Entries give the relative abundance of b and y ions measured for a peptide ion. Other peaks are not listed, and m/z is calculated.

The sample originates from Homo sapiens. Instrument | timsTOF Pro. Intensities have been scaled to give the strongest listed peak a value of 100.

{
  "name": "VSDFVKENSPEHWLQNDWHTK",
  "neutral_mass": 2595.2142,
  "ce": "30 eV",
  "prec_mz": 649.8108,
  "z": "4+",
  "mz": [385.219, 449.203, 682.828, 778.362, 834.904, 928.427, 1041.511, 1074.516, 1364.649],
  "intensity": [72, 53, 100, 46, 77, 83, 14, 51, 44],
  "annotation": ["y3+", "b4+", "y10++", "b13++", "b14++", "y7+", "y8+", "y17++", "y10+"]
}

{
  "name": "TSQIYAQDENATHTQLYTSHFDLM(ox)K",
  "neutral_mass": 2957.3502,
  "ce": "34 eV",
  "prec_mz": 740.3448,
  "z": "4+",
  "mz": [317.146, 403.697, 407.232, 430.230, 522.259, 579.268, 593.293, 635.810, 664.330, 669.328, 730.326, 869.417, 904.935, 961.957, 994.466, 1083.992, 1148.021, 1183.540],
  "intensity": [79, 100, 74, 95, 30, 8, 43, 64, 35, 64, 47, 69, 26, 53, 36, 42, 8, 40],
  "annotation": ["b3+", "y6++", "y3+", "b4+", "y4+", "y9++", "b5+", "y10++", "b6+", "y5+", "b13++", "y14++", "y15++", "y16++", "y8+", "y18++", "y19++", "y20++"]
}

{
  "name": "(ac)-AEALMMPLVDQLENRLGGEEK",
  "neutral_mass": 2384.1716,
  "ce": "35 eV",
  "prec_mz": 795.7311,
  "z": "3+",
  "mz": [243.098, 314.135, 572.801, 632.325, 694.344, 848.947, 877.434, 914.467, 962.487, 1036.529, 1072.048, 1136.569, 1144.596, 1241.590, 1354.675, 1483.717],
  "intensity": [45, 100, 40, 7, 11, 16, 14, 15, 17, 55, 12, 5, 6, 8, 1, 9],
  "annotation": ["b2+", "b3+", "y10++", "y6+", "y12++", "y15++", "b15++", "y16++", "b17++", "y18++", "y19++", "y20++", "y10+", "b11+", "b12+", "b13+"]
}

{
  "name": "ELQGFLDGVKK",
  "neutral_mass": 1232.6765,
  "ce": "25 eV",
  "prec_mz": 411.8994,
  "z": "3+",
  "mz": [275.208, 431.298, 432.253, 546.325, 659.409, 863.499],
  "intensity": [70, 67, 100, 80, 83, 46],
  "annotation": ["y2+", "y4+", "y8++", "y5+", "y6+", "y8+"]
}

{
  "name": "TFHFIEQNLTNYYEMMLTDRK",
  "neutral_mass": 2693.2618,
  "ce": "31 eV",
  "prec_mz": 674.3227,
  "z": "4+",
  "mz": [386.182, 763.413, 782.860, 903.436, 1017.479],
  "intensity": [55, 57, 68, 52, 100],
  "annotation": ["b3+", "y6+", "y12++", "b7+", "b8+"]
}

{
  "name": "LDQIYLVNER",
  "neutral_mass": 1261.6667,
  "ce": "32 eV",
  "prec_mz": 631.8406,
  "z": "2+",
  "mz": [229.118, 304.162, 357.177, 418.204, 470.261, 517.273, 630.357, 633.324, 746.408, 793.420, 906.504, 1034.563, 1149.590],
  "intensity": [16, 12, 45, 37, 16, 56, 43, 20, 10, 100, 18, 6, 12],
  "annotation": ["b2+", "y2+", "b3+", "y3+", "b4+", "y4+", "y5+", "b5+", "b6+", "y6+", "y7+", "y8+", "y9+"]
}

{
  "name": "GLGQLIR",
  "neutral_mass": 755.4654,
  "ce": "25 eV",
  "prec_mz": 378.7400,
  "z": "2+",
  "mz": [288.203, 356.193, 401.287, 469.277, 529.346, 586.367],
  "intensity": [55, 25, 68, 22, 42, 100],
  "annotation": ["y2+", "b4+", "y3+", "b5+", "y4+", "y5+"]
}

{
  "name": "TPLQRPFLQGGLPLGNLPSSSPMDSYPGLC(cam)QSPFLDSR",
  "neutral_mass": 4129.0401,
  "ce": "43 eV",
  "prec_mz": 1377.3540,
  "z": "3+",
  "mz": [262.151, 377.178, 596.352, 688.835, 734.383, 770.367, 821.415, 949.474, 953.557, 985.443, 1072.475, 1109.504, 1221.059, 1308.742, 1376.663, 1377.700],
  "intensity": [49, 31, 56, 45, 52, 34, 27, 31, 32, 36, 53, 6, 42, 36, 14, 100],
  "annotation": ["y2+", "y3+", "b5+", "y12++", "y6+", "y13++", "y7+", "y8+", "b8+", "y17++", "y19++", "y9+", "y22++", "b12+", "y12+", "b26++"]
}

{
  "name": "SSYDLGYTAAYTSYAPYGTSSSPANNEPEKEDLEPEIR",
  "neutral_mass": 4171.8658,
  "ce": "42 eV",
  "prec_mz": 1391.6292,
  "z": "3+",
  "mz": [453.162, 514.298, 566.246, 643.341, 756.425, 786.330, 958.415, 1027.487, 1029.452, 1150.038, 1293.563, 1315.615, 1491.186, 1643.755, 1694.279],
  "intensity": [53, 11, 100, 56, 82, 39, 45, 55, 78, 95, 22, 52, 50, 39, 9],
  "annotation": ["b4+", "y4+", "b5+", "y5+", "y6+", "b7+", "b9+", "y18++", "b10+", "y21++", "b12+", "y24++", "y27++", "y30++", "y31++"]
}

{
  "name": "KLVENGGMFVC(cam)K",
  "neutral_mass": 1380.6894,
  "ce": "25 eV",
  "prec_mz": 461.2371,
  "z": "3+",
  "mz": [307.143, 321.184, 341.255, 342.664, 371.175, 406.212, 470.297, 553.280, 584.340, 641.362, 684.321, 698.383, 741.342, 798.364, 829.424, 1075.560],
  "intensity": [68, 44, 39, 57, 42, 64, 48, 100, 41, 31, 31, 45, 29, 30, 6, 24],
  "annotation": ["y2+", "b6++", "b3+", "y5++", "y6++", "y3+", "b4+", "y4+", "b5+", "b6+", "y5+", "b7+", "y6+", "y7+", "b8+", "b10+"]
}

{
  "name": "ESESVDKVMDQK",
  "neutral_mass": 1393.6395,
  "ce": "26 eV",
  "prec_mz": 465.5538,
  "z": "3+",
  "mz": [390.198, 437.711, 481.752, 521.239, 525.268, 589.790, 620.307, 633.306, 647.252, 748.402, 863.429],
  "intensity": [75, 74, 51, 100, 93, 41, 55, 47, 37, 72, 39],
  "annotation": ["y3+", "b8++", "y8++", "y4+", "y9++", "y10++", "y5+", "y11++", "b6+", "y6+", "y7+"]
}

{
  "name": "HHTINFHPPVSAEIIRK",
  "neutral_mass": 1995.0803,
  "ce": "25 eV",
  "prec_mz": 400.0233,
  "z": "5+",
  "mz": [416.298, 529.382, 658.425, 750.368, 816.494],
  "intensity": [87, 78, 33, 100, 51],
  "annotation": ["y3+", "y4+", "y5+", "b6+", "y7+"]
}

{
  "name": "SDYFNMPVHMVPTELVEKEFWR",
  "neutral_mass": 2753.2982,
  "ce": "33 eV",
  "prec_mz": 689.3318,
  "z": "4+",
  "mz": [366.130, 383.206, 508.267, 553.803, 611.755, 637.309, 717.375, 765.404, 766.909, 832.429, 894.447, 900.959, 993.515, 999.019, 1064.540],
  "intensity": [56, 94, 74, 92, 78, 25, 79, 51, 93, 57, 62, 100, 68, 81, 99],
  "annotation": ["b3+", "y5++", "y3+", "y8++", "b10++", "y4+", "y11++", "y5+", "y12++", "y13++", "y6+", "y14++", "y7+", "y16++", "y17++"]
}